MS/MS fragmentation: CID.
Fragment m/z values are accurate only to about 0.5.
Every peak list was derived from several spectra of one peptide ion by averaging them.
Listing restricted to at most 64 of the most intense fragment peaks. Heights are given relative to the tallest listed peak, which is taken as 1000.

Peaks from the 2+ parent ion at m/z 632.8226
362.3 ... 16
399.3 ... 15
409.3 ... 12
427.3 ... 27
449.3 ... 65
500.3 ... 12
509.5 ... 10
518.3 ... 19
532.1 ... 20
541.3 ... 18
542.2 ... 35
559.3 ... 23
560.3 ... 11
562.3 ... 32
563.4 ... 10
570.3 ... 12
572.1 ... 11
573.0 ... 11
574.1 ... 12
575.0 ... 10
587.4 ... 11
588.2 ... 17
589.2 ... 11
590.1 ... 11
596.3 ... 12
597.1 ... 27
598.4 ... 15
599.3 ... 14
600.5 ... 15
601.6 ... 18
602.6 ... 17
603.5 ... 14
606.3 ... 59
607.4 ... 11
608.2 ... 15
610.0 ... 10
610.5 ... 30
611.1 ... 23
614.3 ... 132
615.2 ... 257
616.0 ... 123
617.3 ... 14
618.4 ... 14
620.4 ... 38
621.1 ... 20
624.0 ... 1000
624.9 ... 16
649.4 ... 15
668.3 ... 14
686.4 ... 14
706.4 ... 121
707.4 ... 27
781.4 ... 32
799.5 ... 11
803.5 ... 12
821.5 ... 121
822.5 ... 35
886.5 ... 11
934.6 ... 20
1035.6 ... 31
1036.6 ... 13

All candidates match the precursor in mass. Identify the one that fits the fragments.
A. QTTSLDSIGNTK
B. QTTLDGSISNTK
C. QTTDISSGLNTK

(B)

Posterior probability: 99%
Assignments: b4-NH3 (427.3), y4 (449.3), b5-NH3 (542.2), b5 (559.3), b5 M+1 (560.3), y5 (562.3), y5 M+1 (563.4), p-H2O++ (624.0), y7 (706.4), y7 M+1 (707.4), y8 (821.5), y8 M+1 (822.5), y9 (934.6), y10 (1035.6), y10 M+1 (1036.6)